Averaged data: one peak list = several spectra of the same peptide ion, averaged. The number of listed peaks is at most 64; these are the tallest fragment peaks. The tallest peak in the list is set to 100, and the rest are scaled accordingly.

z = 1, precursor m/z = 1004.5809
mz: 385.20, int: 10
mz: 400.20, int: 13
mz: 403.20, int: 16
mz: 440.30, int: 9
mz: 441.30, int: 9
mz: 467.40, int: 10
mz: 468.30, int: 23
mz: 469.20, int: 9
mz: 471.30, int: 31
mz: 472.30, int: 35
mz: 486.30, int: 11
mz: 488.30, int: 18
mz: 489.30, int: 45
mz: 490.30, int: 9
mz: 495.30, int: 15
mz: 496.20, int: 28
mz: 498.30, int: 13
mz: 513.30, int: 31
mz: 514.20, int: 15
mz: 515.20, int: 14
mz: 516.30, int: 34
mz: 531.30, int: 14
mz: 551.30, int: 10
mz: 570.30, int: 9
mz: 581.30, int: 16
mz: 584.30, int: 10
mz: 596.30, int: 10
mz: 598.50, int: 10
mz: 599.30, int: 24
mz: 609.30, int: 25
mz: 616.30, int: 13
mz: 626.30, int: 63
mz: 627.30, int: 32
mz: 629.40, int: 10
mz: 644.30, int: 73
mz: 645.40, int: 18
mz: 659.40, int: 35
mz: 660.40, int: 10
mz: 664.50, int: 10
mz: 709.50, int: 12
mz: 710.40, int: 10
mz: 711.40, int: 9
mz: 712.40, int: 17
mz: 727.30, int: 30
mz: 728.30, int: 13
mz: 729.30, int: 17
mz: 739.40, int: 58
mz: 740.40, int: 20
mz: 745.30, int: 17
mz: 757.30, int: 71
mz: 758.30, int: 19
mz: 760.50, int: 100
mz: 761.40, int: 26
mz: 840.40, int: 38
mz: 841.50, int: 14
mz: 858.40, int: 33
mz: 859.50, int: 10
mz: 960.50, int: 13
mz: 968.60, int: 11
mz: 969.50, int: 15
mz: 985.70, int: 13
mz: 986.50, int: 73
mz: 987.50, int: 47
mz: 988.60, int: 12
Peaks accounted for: y7 760.50 | b6 644.30 | precursor-H2O 986.50 | b7 757.30 | b6-H2O 626.30 | b7-H2O 739.40 | y4 489.30 | b8-H2O 840.40 | y4-NH3 472.30 | y6 659.40 | b5 516.30 | b8 858.40 | b6-H2O 13C 627.30 | y4-H2O 471.30 | y7 13C 761.40 | b7-H2O 13C 740.40 | b7 13C 758.30 | a5 488.30 | b6 13C 645.40 | b4 403.20 | b8-H2O 13C 841.50 | b5-H2O 498.30 | a6 616.30 | y6 13C 660.40 | b8 13C 859.50 | b4-H2O 385.20 | y4 13C 490.30
Interpretation: MITGIQITK 99%
Modifications: none; Molecular formula: C44H81N11O13S; Calculated mass: 1003.5736 Da; Explained intensity: 62%; Cleavages seen: 7 of 8; From protein: Autonomous glycyl radical cofactor (grcA, P68066); Species: Escherichia coli; Order taken from the database: M1-I2

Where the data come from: This sample is of Escherichia coli origin. The data were collected using CID fragmentation. Fragment m/z values are accurate only to about 0.5.